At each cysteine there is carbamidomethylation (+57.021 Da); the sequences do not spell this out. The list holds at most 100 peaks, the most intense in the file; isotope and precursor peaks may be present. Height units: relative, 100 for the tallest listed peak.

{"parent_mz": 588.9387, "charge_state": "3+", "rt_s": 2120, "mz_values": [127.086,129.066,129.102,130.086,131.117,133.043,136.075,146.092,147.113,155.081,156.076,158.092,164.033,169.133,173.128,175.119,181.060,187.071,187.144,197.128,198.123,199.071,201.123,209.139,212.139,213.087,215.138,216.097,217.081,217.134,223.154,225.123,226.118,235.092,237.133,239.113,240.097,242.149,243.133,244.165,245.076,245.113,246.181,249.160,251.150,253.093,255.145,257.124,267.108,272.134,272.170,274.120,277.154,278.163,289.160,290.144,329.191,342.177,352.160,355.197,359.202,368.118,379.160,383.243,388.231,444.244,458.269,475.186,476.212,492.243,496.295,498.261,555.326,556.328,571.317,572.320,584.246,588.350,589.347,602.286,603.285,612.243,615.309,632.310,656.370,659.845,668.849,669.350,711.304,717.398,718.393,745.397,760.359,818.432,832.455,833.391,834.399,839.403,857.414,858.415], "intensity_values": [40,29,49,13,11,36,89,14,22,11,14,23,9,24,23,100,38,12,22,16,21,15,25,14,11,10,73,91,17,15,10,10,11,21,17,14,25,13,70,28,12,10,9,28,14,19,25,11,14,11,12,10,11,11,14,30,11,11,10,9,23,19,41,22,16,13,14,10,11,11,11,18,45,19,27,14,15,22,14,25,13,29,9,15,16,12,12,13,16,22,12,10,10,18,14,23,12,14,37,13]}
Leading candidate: SQYLQQCPFDDHVK (0.99)
Chemical formula: C77H113N21O25S | Calculated monoisotopic mass: 1763.7937 Da | Error: +0.3 ppm | Share of listed intensity explained: 28% | Source protein: Albumin (ALB, A0A6I9IHM8) | Protein positions: 52-65 | Protein's organism: Vicugna pacos | Precursor neutral mass: 1763.794 Da | Termini: one end was not made by the enzyme
Labelled peaks: y1-H2O = 129.102, y1-NH3 = 130.086, imm C(cam) = 133.043, imm Y = 136.075, y1 = 147.113, b2-NH3 = 199.071, b2 = 216.097, y2 = 246.181, internal DHV = 352.160, internal DDH = 368.118, b3 = 379.160, y3 = 383.243, b4 = 492.243, y4 = 498.261, b5-H2O = 602.286, b5-H2O iso1 = 603.285, internal PFDDH = 612.243, internal PFDDHV = 711.304, y6 = 760.359, y7 = 857.414, y7 iso1 = 858.415

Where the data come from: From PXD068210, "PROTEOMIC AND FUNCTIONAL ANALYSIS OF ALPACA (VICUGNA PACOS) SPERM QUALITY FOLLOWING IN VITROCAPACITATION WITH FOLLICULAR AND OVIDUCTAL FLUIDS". Taxonomy: Vicugna pacos. The sample: material: follicular fluid; time: preovulatory (7-9 mm follicles). The protease used was trypsin. Spectra were recorded on Q Exactive using HCD fragmentation.